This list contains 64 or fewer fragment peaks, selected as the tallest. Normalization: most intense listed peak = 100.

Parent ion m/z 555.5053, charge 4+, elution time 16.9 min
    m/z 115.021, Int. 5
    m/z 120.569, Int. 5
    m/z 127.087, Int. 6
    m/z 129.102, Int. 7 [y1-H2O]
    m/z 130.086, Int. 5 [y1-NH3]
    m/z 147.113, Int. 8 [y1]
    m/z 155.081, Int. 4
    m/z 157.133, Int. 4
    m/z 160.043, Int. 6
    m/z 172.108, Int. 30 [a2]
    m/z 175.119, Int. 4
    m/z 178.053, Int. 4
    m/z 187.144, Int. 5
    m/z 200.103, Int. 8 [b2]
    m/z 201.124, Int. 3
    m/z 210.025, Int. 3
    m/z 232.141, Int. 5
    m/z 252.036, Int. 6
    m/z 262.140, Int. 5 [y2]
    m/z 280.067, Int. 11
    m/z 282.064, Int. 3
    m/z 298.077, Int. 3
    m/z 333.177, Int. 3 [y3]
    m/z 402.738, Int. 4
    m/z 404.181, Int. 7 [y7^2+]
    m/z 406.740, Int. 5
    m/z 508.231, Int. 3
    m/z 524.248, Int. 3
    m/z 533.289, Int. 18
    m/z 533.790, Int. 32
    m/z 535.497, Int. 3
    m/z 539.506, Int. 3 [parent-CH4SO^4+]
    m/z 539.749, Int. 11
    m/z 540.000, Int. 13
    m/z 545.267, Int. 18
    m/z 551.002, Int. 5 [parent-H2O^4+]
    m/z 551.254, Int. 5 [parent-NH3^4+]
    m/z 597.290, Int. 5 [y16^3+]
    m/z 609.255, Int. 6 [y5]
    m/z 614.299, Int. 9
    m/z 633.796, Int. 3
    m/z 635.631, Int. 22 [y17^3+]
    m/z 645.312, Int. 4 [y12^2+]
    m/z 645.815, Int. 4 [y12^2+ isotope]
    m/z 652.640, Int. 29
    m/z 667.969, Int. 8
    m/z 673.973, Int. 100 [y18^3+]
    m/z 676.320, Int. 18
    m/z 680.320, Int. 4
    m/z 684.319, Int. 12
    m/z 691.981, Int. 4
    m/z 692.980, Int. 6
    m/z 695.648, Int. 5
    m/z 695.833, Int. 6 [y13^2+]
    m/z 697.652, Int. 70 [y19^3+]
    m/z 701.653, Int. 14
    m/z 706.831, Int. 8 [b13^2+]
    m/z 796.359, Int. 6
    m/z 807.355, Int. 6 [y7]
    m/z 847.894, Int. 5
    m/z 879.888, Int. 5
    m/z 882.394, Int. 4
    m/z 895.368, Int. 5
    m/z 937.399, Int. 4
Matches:
* [+57.0215]-AADDRNETGRPATPTM[+15.9949]EADK (80%)
Precursor neutral mass: 2217.992 Da

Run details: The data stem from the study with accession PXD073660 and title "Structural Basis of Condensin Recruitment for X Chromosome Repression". The sample was obtained from Caenorhabditis elegans. The enzyme used for digestion was trypsin. The peptides were measured on Orbitrap Ascend.